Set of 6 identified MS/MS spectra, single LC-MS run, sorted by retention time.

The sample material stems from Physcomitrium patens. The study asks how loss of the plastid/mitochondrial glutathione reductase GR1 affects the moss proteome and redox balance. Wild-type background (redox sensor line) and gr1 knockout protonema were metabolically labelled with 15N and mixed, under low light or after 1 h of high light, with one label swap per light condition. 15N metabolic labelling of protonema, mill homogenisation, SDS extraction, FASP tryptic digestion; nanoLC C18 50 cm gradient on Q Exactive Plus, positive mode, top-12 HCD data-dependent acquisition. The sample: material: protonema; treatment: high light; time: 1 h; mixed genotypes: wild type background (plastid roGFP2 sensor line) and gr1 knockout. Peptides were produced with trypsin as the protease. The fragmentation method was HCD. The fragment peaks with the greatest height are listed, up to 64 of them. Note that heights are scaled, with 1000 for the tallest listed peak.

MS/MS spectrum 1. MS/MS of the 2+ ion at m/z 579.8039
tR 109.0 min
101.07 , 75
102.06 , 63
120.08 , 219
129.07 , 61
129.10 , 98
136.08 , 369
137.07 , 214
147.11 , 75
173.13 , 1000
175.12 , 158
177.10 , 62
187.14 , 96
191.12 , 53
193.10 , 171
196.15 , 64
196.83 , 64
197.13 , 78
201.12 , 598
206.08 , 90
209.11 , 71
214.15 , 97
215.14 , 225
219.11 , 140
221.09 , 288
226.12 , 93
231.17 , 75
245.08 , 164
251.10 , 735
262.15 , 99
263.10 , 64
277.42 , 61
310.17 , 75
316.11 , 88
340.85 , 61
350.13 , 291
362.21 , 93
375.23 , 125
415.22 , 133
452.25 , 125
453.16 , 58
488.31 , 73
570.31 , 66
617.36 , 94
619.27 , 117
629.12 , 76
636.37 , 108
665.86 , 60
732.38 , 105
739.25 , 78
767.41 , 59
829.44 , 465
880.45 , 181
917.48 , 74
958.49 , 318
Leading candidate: TVEPDEILSR - 99%
Elemental formula: C49H83N13O19
From protein: Methanethiol oxidase (LOC112288655, A9RIT9)
Order taken from the database: T1-V2
Fragment ions: y(1) at 175.12; y(2) at 262.15; y(3) at 375.23; y(4) at 488.31; y(5) at 617.36; y(6) at 732.38; y(7) at 829.44; y(7)^2 at 415.22; y(8) at 958.49; b(2) at 201.12; a(2) at 173.13; immonium E at 102.06

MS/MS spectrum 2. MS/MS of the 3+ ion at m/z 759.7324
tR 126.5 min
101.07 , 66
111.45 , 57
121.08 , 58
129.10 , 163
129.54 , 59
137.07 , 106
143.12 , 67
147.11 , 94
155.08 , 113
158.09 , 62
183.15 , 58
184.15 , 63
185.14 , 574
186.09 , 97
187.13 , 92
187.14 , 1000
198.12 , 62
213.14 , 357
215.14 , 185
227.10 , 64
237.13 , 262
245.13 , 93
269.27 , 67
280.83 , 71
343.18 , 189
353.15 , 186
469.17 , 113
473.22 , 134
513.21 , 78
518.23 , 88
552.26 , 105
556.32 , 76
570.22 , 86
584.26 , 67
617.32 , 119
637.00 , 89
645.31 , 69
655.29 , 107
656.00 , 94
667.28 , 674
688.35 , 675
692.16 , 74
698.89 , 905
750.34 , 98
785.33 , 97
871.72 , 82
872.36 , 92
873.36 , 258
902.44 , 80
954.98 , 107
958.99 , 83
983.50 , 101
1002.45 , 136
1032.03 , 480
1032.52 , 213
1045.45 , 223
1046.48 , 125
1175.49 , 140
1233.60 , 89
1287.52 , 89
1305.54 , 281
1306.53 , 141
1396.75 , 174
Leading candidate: TLPGPYHDPPTKEEVNELLK - 90%
Elemental formula: C103H161N25O33
From protein: EF-hand domain-containing protein (LOC112289453, A9SEI6)
Order taken from the database: T1-L2, P5-D8, P9-E17
Fragment ions: y(1) at 147.11; y(3)^2 at 187.14; y(12) at 1396.75; y(12)^2 at 698.89; y(16)^2 at 954.98; y(17)^2 at 983.50; y(17)^3 at 656.00; y(18)^2 at 1032.03; y(18)^3 at 688.35; b(2) at 215.14; y(1)-H2O at 129.10; int PGPYH at 552.26; int PGPYHD at 667.28

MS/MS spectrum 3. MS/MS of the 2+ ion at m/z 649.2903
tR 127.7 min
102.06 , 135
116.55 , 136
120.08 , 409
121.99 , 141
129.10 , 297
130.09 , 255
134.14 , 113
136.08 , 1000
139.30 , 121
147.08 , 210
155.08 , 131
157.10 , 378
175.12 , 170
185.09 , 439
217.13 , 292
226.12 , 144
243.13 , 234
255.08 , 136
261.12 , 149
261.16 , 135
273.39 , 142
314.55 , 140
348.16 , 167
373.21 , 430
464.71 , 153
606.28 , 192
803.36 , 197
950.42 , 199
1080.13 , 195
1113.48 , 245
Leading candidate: SPYFWDEPEK - 90%
Elemental formula: C62H80N12O19
From protein: Cytochrome P450 (LOC112281394, A9ST64)
Order taken from the database: S1-P2, W5-E7, P8-K10
Fragment ions: y(3) at 373.21; y(6) at 803.36; y(7) at 950.42; y(8) at 1113.48; b(2) at 185.09; b(3) at 348.16; y(1)-H2O at 129.10; y(1)-NH3 at 130.09; a(2) at 157.10; int PY at 261.12; immonium E at 102.06; immonium F at 120.08; immonium Y at 136.08

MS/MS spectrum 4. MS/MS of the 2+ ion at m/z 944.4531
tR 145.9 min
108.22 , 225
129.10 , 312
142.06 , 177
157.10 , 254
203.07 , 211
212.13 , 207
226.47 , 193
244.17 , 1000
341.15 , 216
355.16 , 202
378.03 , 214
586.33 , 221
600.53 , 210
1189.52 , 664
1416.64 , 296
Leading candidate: GVDSLNIEENC(+57.02)AWGVPK - 90%
Elemental formula: C81H126N22O28S
From protein: Peptidase C1A papain C-terminal domain-containing protein (LOC112282901, A0A2K1KJT1)
Order taken from the database: G1-V2, D3-L5, N6-I7, E8-A12, W13-V15, P16-K17
Fragment ions: y(2) at 244.17; y(5) at 586.33; y(10) at 1189.52; y(12) at 1416.64; b(2) at 157.10; b(4)-H2O at 341.15; a(2) at 129.10

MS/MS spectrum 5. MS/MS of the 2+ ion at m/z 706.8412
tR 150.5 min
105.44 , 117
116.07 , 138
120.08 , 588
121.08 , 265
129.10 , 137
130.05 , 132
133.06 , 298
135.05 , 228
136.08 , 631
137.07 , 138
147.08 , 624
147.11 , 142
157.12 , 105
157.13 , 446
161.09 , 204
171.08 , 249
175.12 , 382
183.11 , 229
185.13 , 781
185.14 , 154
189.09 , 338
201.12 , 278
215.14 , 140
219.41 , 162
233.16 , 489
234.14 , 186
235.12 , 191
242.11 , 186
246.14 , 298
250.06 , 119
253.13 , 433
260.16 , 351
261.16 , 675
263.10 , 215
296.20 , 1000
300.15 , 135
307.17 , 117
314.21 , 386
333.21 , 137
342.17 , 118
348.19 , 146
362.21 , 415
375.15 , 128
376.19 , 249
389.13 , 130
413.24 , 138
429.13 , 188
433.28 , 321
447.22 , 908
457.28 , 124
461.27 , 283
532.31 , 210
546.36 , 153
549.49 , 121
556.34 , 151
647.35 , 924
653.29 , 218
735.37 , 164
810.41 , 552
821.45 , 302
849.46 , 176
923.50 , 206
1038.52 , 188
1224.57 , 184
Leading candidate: TSADDLYPLFDR - 99%
Elemental formula: C63H93N15O22
Order taken from the database: T1-S2, A3-D4, P8-D11
Fragment ions: y(1) at 175.12; y(5) at 647.35; y(6) at 810.41; y(7) at 923.50; y(8) at 1038.52; y(10) at 1224.57; b(2) at 189.09; b(4) at 375.15; b(2)-H2O at 171.08; b(3)-H2O at 242.11; a(2) at 161.09; int LFD at 376.19; int SADD at 389.13; immonium F at 120.08; immonium Y at 136.08

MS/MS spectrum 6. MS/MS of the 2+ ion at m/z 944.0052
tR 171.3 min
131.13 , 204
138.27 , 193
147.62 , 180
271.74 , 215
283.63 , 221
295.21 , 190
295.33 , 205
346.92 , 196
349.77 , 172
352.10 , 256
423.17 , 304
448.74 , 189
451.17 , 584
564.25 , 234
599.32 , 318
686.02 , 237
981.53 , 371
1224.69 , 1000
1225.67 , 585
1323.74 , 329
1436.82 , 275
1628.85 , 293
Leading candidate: M(+15.99)GM(+15.99)VIVPLSELVENVPK - 90%
Elemental formula: C83H143N19O26S2
From protein: NTMC2Type1.1 protein (NTMC2Type1.1, A0JJW9)
Order taken from the database: M1-M3, P7-K17
Fragment ions: y(11) at 1224.69; y(12) at 1323.74; y(13) at 1436.82; b(3) at 352.10; b(4) at 451.17; b(5) at 564.25; b(6)-CH4SO at 599.32; a(4) at 423.17